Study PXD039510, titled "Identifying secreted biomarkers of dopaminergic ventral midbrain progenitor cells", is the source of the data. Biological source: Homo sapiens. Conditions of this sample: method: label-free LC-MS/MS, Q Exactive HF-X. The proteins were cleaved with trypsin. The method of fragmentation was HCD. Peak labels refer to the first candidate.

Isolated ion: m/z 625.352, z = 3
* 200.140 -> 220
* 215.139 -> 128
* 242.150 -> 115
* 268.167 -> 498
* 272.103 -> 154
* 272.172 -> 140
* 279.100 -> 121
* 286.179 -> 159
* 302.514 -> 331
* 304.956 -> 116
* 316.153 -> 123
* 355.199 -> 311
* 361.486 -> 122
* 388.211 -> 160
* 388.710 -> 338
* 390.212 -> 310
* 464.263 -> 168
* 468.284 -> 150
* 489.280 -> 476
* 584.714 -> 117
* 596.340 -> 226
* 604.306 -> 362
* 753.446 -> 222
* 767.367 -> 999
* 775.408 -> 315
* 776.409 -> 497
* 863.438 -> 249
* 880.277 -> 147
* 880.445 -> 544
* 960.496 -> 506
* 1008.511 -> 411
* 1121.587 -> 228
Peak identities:
| m/z | ion |
|---|---|
| 390.212 | y3 |
| 489.280 | y4 |
| 604.306 | y5 |
| 767.367 | y6 |
| 880.445 | y7 |
| 1008.511 | y8 |
| 1121.587 | y9 |
| 215.139 | b2 |
| 286.179 | b3 |
| 753.446 | b8 |
| 863.438 | y7-17 |
| 268.167 | b3-18 |
| 242.150 | internal LQ |
| 279.100 | internal YD |
| 355.199 | internal PTGV |
| 468.284 | internal PTGVL |
| 596.340 | internal PTGVLQ |
Call: ITALPTGVLQIYDVSQR
Assignment confidence: 0.99
Modifications: none | Calculated monoisotopic mass: 1873.0309 Da | Matched intensity: 61% | Cleavages seen: 9 of 16 | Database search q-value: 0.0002 | Protein match: Protogenin (PRTG, Q2VWP7)